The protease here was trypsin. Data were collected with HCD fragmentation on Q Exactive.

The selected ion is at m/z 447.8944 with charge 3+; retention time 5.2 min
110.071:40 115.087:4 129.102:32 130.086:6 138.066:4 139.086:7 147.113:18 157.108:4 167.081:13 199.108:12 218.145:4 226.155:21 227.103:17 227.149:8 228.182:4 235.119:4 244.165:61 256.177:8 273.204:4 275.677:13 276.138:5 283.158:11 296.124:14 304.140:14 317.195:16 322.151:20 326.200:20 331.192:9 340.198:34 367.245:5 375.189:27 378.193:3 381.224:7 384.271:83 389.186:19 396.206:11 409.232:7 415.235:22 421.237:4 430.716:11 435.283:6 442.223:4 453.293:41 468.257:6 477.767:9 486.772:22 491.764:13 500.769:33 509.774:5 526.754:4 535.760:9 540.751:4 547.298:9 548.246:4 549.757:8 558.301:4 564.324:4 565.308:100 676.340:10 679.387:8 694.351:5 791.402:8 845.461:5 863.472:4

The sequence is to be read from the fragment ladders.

The precursor m/z of 447.8944 at charge 3+ translates to a neutral mass of 1340.661 Da.

Take water plus a proton (19.018) as the start and read the y series from the C-terminus:
y1 147.113: +128.095 = K
y2 244.165: +97.052 = P
y3 381.224: +137.059 = H
y4 468.257: +87.033 = S
y5 565.308: +97.051 = P
y6 694.351: +129.043 = E
y7 791.402: +97.051 = P
Mass difference, last y ion to MH+: 550.27 = a stretch that the mass alone does not identify

b series from the N-terminal end, starting value H+ (1.007):
b2 256.177: +255.170 = possibly R + V (order not shown)
b3 384.271: +128.094 = K

Across the two ladders, b 384.271 to the complement of y 791.402: 167.00 = S(+79.97)

Reading, N- to C-terminus: [255.170]KS[Phospho]PEPSHPK (unresolved stretches are given as masses).

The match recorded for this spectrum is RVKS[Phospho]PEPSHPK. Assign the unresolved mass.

Gap 255.170 -> RV (255.170)
Calculated mass 1340.660 Da; observed 1340.661 Da.

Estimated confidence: secure
Interpreted peaks:
mz,ion
110.07,immonium H
129.10,y1-18
130.09,y1-17
147.11,y1
199.11,internal PE-28
226.16,y2-18
227.10,internal PE
227.15,b4-98^2
228.18,a2
235.12,internal HP
244.17,y2
256.18,b2
275.68,b5-98^2
276.14,b4^2
283.16,y5^2
304.14,internal PSH-18
322.15,internal PSH
340.20,b6-98^2
367.25,b3-17
381.22,y3
384.27,b3
389.19,b6^2
396.21,y7^2
415.24,precursor-98^3
430.72,y8-98^2
453.29,b4-98
468.26,y4
500.77,b9-98^2
540.75,b9-18^2
547.30,y5-18
548.25,internal PEPSH
549.76,b9^2
565.31,y5
676.34,y6-18
679.39,b6-98
694.35,y6
791.40,y7
863.47,b8-98